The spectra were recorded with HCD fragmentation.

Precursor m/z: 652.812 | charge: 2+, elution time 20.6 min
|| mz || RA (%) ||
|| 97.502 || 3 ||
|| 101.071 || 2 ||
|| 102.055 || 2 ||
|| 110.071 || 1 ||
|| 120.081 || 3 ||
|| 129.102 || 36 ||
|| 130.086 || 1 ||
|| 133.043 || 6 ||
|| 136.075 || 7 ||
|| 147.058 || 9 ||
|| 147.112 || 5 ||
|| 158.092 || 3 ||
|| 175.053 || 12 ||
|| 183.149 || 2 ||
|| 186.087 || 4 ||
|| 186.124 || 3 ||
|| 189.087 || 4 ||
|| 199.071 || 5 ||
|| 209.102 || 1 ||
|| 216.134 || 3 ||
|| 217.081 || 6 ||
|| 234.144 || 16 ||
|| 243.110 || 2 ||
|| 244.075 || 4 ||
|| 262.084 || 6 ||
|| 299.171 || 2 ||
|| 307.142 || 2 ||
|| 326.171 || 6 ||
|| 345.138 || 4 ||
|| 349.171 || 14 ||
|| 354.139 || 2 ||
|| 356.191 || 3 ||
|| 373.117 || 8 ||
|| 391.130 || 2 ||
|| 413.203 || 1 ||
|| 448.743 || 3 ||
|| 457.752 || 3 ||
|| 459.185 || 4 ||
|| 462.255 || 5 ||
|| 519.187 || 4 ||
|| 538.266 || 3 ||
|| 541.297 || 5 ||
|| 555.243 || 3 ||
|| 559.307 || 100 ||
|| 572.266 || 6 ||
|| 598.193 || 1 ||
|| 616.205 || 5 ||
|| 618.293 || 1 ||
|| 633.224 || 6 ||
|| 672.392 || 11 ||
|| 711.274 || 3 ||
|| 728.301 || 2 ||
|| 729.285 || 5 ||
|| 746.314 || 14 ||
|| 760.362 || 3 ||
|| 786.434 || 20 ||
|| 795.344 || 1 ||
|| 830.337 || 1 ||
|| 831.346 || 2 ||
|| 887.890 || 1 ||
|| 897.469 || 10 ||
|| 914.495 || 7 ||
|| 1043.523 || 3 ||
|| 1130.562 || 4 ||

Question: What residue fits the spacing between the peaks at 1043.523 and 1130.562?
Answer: The residue mass of serine (S) is 87.032, which matches the gap of 87.039.

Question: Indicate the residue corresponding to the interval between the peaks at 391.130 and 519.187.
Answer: Peak-to-peak difference 128.057; matches glutamine (Q), residue mass 128.059.

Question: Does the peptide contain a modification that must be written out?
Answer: No reportable modification.

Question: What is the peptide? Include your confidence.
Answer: CASEQNIPIDSK [high, 99%]

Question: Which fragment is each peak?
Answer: [(559.307, "y5"), (129.102, "y1-18"), (786.434, "y7"), (234.144, "y2"), (746.314, "b7"), (349.171, "y3"), (175.053, "b2"), (672.392, "y6"), (897.469, "y8-17"), (147.058, "a2"), (373.117, "b4-18"), (914.495, "y8"), (217.081, "internal-SE"), (262.084, "b3"), (633.224, "b6"), (326.171, "internal-PID"), (541.297, "y5-18"), (199.071, "internal-SE-18"), (729.285, "b7-17"), (147.112, "y1"), (616.205, "b6-17"), (462.255, "y4"), (244.075, "b3-18"), (189.087, "internal-SE-28"), (1130.562, "y10"), (345.138, "internal-SEQ"), (459.185, "internal-SEQN"), (519.187, "b5"), (457.752, "y8(2+)"), (1043.523, "y9"), (356.191, "internal-QNI"), (448.743, "y8-18(2+)"), (216.134, "y2-18"), (101.071, "immonium Q"), (728.301, "b7-18"), (102.055, "immonium E"), (391.130, "b4"), (243.110, "internal-QN"), (413.203, "internal-PIDS"), (130.086, "y1-17")]

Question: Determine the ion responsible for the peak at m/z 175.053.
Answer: The signal at m/z 175.053 is annotated b2: the first 2 residues (CA), charge 1+.

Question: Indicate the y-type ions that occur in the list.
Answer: y1, y2, y3, y4, y5, y6, y7, y8, y9 and y10.